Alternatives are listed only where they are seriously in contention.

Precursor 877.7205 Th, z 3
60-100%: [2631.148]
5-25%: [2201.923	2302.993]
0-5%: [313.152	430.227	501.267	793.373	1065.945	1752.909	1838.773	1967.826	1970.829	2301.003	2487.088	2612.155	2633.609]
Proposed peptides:
  GSSVVAYEGQSWHDYC(cam)FHC(cam)K(hib)K 35%
Peaks accounted for: 2631.148 = parent, 2201.923 = y16, 2301.003 = y17, 1065.945 = y15^2+, 1967.826 = y14, 1838.773 = y13, 501.267 = b6, 430.227 = b5, 793.373 = b8, 2487.088 = y19, 313.152 = b4-18

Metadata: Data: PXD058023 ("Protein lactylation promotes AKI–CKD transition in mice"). The analysed material came from Mus musculus. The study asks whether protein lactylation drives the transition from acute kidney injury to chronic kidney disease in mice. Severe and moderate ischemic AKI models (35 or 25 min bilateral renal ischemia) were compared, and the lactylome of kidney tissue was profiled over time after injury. Sample details: material: kidney. Digestion protease: trypsin. The mass spectrometer used for acquisition was timsTOF Pro. The peak lists were processed by MaxQuant, which moves fragments of known charge to their 1+ m/z.